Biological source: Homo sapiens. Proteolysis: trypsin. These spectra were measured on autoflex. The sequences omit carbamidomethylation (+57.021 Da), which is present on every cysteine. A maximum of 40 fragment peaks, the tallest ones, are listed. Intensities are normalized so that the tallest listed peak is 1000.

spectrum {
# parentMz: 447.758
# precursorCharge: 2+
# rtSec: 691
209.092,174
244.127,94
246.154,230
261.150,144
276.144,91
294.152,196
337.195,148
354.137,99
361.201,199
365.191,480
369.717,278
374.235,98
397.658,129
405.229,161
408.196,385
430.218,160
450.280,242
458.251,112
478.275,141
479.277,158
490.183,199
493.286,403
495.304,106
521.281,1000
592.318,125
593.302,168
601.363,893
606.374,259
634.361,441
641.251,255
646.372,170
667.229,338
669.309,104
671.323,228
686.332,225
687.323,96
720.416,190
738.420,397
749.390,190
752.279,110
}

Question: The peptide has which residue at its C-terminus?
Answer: Lysine, K.

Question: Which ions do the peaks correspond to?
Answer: 261.150 y2 +NK; 374.235 y3 +I; 601.363 y6 +GGL; 738.420 y7 +H; 369.717 y7^2; 294.152 b3 +GVH; 408.196 b5 +GG; 521.281 b6 +L; 634.361 b7 +I; 244.127 y2-17; 361.201 y7-17^2; 276.144 b3-18; 493.286 a6; 365.191 internal HGGL

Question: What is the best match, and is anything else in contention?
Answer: {"GVHGGLINK": "near certain"}

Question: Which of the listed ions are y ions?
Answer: y2, y3, y6 and y7.

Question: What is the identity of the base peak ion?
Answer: The identity of the m/z 521.281 peak is b6: the first 6 residues (GVHGGL), charge 1+.

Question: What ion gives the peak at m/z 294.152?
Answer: Identity of m/z 294.152: b3 - the first 3 residues (GVH), charge 1+.